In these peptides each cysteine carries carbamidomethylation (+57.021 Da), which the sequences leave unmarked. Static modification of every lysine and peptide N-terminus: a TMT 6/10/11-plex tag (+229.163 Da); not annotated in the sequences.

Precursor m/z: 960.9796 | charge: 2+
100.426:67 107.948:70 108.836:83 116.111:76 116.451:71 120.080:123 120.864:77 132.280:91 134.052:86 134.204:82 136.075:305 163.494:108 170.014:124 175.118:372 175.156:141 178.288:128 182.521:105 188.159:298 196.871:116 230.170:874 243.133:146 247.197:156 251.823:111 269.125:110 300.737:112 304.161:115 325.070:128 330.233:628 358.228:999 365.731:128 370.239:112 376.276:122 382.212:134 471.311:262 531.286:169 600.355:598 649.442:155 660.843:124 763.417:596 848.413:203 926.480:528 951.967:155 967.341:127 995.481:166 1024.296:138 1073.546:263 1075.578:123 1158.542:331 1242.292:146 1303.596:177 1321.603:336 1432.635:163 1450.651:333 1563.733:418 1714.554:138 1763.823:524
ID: QIEYYFSTENLER [0.99]
Modifications: only the fixed ones
Share of listed intensity explained: 66%
Protein's organism: Mus musculus
Assigned peaks:
| m/z | ion |
|---|---|
| 120.08 | immonium F |
| 136.08 | immonium Y |
| 175.12 | y(1)+ |
| 230.17 | tag ion |
| 243.13 | internal IE |
| 304.16 | y(2)+ |
| 330.23 | a(1)+ |
| 358.23 | b(1)+ |
| 471.31 | b(2)+ |
| 531.29 | y(4)+ |
| 600.36 | b(3)+ |
| 763.42 | b(4)+ |
| 848.41 | y(7)+ |
| 926.48 | b(5)+ |
| 951.97 | parent-H2O++ |
| 995.48 | y(8)+ |
| 1073.55 | b(6)+ |
| 1158.54 | y(9)+ |
| 1303.60 | y(10)-H2O+ |
| 1321.60 | y(10)+ |
| 1432.64 | y(11)-H2O+ |
| 1450.65 | y(11)+ |
| 1563.73 | y(12)+ |

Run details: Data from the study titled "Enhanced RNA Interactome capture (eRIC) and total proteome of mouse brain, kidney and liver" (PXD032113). In terms of species, the sample is from Mus musculus. The sample: strain: C57BL/6J; genotype: wild type. Proteins were digested with trypsin. The experiment used Orbitrap Fusion Lumos as its mass spectrometer.